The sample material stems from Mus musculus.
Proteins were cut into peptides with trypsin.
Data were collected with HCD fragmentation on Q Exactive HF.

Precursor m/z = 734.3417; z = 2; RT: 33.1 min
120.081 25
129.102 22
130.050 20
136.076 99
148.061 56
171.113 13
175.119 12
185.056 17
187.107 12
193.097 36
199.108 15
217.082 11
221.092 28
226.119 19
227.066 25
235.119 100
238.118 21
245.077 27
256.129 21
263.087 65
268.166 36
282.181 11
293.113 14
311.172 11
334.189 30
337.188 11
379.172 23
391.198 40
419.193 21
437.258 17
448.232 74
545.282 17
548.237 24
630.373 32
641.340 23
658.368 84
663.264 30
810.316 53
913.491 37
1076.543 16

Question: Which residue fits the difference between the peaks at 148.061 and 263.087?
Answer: A gap of 115.026 fits aspartate (D), residue mass 115.027.

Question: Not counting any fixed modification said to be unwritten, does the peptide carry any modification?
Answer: No modifications to list.

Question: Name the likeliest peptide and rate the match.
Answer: PHVNPLPTGYEDE, probability 99%

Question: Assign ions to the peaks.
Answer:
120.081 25 ?
129.102 22 ?
130.050 20 y1-H2O
136.076 99 immonium Y
148.061 56 y1
171.113 13 internal PT-CO
175.119 12 ?
185.056 17 ?
187.107 12 ?
193.097 36 internal GY-CO
199.108 15 internal PT
217.082 11 ?
221.092 28 internal GY
226.119 19 ?
227.066 25 ?
235.119 100 b2
238.118 21 internal PTG-H2O
245.077 27 y2-H2O
256.129 21 internal PTG
263.087 65 y2
268.166 36 ?
282.181 11 ?
293.113 14 internal YE
311.172 11 internal VNP
334.189 30 b3
337.188 11 ?
379.172 23 ?
391.198 40 ?
419.193 21 internal PTGY
437.258 17 ?
448.232 74 b4
545.282 17 b5
548.237 24 internal PTGYE
630.373 32 a6
641.340 23 b6-NH3
658.368 84 b6
663.264 30 internal PTGYED
810.316 53 y7
913.491 37 b9
1076.543 16 b10

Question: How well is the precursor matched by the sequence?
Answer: m/z calculated: 734.3412. Resulting error: +0.7 ppm.